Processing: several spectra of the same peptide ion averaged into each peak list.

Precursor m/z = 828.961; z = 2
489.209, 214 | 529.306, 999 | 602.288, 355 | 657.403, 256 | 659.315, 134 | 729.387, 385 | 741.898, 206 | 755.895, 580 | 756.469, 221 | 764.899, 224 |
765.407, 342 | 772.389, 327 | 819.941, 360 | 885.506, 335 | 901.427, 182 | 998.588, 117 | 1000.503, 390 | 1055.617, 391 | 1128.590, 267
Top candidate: KAC[+57.0215]ELGLEVKPWVK (confident, 99%)
Elemental formula: C76H125N19O20S
Backbone bonds with an ion: 10 of 13
Residues the ladder does not order: C3-E4, P11-V13
Ions assigned: 489.209 b(4)+, 529.306 y(4)+, 602.288 b(5)+, 657.403 y(5)+, 659.315 b(6)+, 729.387 y(12)++, 755.895 b(13)++, 756.469 y(6)+, 764.899 y(13)++, 765.407 y(13)++ isotope, 772.389 b(7)+, 819.941 precursor-H2O++, 885.506 y(7)+, 901.427 b(8)+, 998.588 y(8)+, 1000.503 b(9)+, 1055.617 y(9)+, 1128.590 b(10)+

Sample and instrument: Sample species: Zea mays. Method used for fragmentation: CID.